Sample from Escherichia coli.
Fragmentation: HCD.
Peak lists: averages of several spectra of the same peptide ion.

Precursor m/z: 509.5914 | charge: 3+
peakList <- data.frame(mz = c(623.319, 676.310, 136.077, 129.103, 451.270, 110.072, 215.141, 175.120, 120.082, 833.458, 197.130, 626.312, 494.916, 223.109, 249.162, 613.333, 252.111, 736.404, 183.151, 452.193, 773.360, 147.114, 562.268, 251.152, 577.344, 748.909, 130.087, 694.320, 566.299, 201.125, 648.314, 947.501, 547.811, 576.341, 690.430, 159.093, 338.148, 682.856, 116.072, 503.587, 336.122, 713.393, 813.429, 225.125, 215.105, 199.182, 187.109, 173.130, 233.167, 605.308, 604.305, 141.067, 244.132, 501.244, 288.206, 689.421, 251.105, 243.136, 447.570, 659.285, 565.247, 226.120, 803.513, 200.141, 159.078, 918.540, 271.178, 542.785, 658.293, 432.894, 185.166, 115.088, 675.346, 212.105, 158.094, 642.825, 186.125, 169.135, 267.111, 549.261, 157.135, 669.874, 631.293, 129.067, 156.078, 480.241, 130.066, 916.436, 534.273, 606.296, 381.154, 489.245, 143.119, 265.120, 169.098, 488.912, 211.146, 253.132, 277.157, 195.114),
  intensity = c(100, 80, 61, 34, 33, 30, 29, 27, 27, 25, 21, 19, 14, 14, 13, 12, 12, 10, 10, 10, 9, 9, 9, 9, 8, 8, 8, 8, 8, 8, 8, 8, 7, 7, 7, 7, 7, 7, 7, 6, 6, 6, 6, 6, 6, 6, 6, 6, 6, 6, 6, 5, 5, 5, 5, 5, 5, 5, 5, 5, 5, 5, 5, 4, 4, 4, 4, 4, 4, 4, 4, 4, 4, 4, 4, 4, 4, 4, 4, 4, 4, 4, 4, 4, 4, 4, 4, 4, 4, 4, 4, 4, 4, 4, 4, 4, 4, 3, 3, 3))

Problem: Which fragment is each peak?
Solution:
110.07 → immonium H
136.08 → immonium Y
158.09 → y1-NH3
175.12 → y1
183.15 → internal-PL-CO
211.15 → internal-PL
212.11 → internal-NP
215.14 → a2
225.13 → b2-H2O
243.14 → b2
249.16 → internal-YL-CO
252.11 → internal-HN
267.11 → internal-EH
271.18 → y2-NH3
277.16 → internal-YL
288.21 → y2
336.12 → internal-GDY
338.15 → internal-AEH
381.15 → internal-EHN
451.27 → y3
452.19 → internal-AEHN
503.59 → parent-H2O+++
534.27 → y9-NH3++
542.79 → y9++
562.27 → b5-H2O
566.30 → y4
605.31 → y5-H2O
606.30 → y5-NH3
623.32 → y5
642.83 → y11++
676.31 → b6-H2O
694.32 → b6
736.40 → y6
773.36 → b7-H2O
833.46 → y7
947.50 → y8

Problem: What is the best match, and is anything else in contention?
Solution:
  ELAEHNPLGDYLR, probability 0.99

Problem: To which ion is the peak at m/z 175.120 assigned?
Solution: You are looking at y1 at m/z 175.120, which corresponds to the last residue (R), charge 1+.

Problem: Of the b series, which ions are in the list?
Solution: b2 and b6.